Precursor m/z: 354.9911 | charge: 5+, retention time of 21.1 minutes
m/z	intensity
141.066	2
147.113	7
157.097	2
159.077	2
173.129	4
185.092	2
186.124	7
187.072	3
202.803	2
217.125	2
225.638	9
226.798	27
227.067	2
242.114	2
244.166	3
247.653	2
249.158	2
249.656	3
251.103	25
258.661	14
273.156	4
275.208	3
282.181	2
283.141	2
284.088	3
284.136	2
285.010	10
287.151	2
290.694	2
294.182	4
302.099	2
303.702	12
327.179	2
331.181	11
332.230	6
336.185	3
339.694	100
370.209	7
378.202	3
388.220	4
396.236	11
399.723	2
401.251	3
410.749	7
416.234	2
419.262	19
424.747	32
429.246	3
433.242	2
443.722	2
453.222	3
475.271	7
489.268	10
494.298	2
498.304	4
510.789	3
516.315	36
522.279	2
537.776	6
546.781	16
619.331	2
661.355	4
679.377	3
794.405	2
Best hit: RHRLDLGEDYPSGKK (99%)
Modifications: none
Theoretical neutral mass: 1769.9173 Da
Precursor error: +1.0 ppm
Intensity explained: 77%
Bonds covered: 12 of 14
Stretches of unproven order: R1-R3
Peak annotations:
- 339.694: b5^2+
- 516.315: y5
- 424.747: b7^2+
- 226.798: b5^3+
- 419.262: y4
- 546.781: b9^2+
- 258.661: y5^2+
- 331.181: b5-NH3^2+
- 396.236: b6^2+
- 489.268: b8^2+
- 225.638: b3^2+
- 186.124: internal GK
- 147.113: y1
- 370.209: internal PSGK
- 332.230: y3
- 537.776: b9-H2O^2+
- 498.304: y5-H2O
- 273.156: internal SGK
- 661.355: b5-NH3
- 453.222: y8-H2O^2+
- 275.208: y2
- 679.377: y6
- 249.656: y5-H2O^2+
- 187.072: internal GE
- 401.251: y4-H2O
- 284.088: internal GED-H2O
- 416.234: b7-NH3^2+
- 282.181: b4^2+
- 302.099: internal GED
- 159.077: internal GE-CO
- 433.242: b3-NH3
- 157.097: internal PS-CO
- 794.405: y7
- 185.092: internal PS
- 522.279: internal HRLD
- 242.114: internal PSG
- 217.125: b3-NH3^2+

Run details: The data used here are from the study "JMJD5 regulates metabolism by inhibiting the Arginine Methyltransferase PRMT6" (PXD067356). Species in the dataset: Homo sapiens and Mus musculus. The sample: genotype: JMJD5 catalytically dead mutant. enzyme=trypsin. Instrument and fragmentation method: Orbitrap Fusion Lumos, HCD.